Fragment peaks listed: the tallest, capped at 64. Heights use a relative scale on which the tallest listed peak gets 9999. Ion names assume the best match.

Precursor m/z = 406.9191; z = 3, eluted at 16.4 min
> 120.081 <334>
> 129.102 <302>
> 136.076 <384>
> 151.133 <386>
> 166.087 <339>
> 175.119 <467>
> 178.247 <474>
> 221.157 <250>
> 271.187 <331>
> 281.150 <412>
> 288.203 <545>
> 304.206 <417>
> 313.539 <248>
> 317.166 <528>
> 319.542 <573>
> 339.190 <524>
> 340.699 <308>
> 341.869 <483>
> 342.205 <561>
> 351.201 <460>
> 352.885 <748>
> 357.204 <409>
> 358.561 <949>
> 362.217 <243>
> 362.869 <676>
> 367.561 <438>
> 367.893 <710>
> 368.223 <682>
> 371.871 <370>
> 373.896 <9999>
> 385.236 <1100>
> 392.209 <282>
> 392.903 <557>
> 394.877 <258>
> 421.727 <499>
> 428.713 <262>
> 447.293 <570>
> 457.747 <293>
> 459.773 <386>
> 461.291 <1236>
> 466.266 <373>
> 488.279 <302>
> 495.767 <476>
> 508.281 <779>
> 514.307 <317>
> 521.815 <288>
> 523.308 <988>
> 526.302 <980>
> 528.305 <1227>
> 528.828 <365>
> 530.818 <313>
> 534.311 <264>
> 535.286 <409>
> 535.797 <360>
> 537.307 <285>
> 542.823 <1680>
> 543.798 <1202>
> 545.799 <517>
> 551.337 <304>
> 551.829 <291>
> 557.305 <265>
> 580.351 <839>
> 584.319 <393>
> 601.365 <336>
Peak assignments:
281.150 y2 +YV
221.157 b3++ +RRK
551.337 b8++
523.308 y8-NH3++
461.291 b7-NH3++
542.823 b8-NH3++
136.076 Y immonium
Peptide: RRKERLVYV
Confidence: 90%
Close rivals: none close
PTMs: none; Molecular formula: C54H95N19O13; Calculated mass: 1217.7357 Da; Precursor error: -0.2 ppm; Matched intensity: 12%; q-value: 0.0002; Measured neutral mass: 1217.735 Da; Order taken from the database: R1-K3, E4-V7

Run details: The sample was prepared from Homo sapiens. Conditions of this sample: material: CD34-enriched hematopoietic progenitor cells from mobilized blood; clinical group: benign (no hematological malignancy); extract: HLA class I peptides (W6/32 immunoaffinity); method: nano-LC-MS/MS, Orbitrap Fusion Lumos, CID, positive. Take into account that no protease digestion was applied to these peptides. These are CID spectra.